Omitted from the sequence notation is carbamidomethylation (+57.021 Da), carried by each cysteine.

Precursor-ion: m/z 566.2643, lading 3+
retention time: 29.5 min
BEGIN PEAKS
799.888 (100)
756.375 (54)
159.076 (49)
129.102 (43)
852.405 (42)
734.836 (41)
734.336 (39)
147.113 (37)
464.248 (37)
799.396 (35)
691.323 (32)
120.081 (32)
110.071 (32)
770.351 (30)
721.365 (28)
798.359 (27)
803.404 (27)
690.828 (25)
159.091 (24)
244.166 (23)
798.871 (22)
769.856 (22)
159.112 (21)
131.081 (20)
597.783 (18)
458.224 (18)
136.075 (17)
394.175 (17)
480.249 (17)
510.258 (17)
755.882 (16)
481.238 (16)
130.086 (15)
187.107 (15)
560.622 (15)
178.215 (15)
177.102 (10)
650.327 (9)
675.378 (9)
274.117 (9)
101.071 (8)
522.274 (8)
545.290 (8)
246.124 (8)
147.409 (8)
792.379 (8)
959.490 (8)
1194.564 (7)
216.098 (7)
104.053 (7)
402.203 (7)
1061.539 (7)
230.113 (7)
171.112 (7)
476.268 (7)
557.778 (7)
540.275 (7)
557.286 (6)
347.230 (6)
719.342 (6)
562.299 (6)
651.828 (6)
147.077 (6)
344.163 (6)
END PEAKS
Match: GASWTDNIMAQKCSK
Estimated confidence: almost certain
Modified residues: only the fixed ones; Elemental formula: C70H113N21O24S2; Mass error: +0.1 ppm; Measured neutral mass: 1695.771 Da; Peptide ends: one end was not made by the enzyme; Stretches of unproven order: G1-S3, W4-T5, N7-I8, C13-S14
Annotation:
| m/z | ion |
|---|---|
| 129.102 | y1-H2O |
| 852.405 | y7 |
| 147.113 | y1 |
| 721.365 | y6 |
| 159.091 | immonium W |
| 597.783 | y10(2+) |
| 394.175 | y3 |
| 130.086 | y1-NH3 |
| 650.327 | y5 |
| 101.071 | a2 |
| 522.274 | y4 |
| 1194.564 | y10 |
| 216.098 | b3 |
| 104.053 | immonium M |
| 540.275 | y9(2+) |

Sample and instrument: Sample details: run type: standard; material: synthetic tryptic peptide pool. Instrument = Orbitrap Fusion ETD; fragmentation = HCD. No biological sample was used; the peptides were synthesised.